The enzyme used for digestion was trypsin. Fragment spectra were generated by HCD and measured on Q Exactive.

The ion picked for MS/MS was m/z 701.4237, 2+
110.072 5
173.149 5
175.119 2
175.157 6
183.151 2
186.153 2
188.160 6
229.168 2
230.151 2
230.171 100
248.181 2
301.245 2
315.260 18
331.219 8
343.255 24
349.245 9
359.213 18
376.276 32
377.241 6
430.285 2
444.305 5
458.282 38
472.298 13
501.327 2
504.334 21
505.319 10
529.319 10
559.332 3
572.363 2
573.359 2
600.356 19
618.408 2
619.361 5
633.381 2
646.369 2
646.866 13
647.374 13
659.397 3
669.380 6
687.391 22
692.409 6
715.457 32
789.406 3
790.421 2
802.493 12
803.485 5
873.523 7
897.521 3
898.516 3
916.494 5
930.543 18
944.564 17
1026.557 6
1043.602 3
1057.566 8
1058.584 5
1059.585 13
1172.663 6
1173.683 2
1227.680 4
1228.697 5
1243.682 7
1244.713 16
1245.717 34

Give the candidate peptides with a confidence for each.
(tmt)-IDAASPLEK(tmt) (confidence 99%)

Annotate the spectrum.
mz,ion
376.28,y1
505.32,y2
618.41,y3
715.46,y4
802.49,y5
873.52,y6
944.56,y7
1059.59,y8
343.26,b1
458.28,b2
529.32,b3
600.36,b4
687.39,b5
897.52,b7
669.38,b5-H2O
315.26,a1
430.29,a2
501.33,a3
572.36,a4
659.40,a5
230.17,intact tag

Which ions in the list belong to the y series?
y1, y2, y3, y4, y5, y6, y7 and y8.

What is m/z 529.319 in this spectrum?
m/z 529.319 represents b3, namely the first 3 residues (IDA), charge 1+.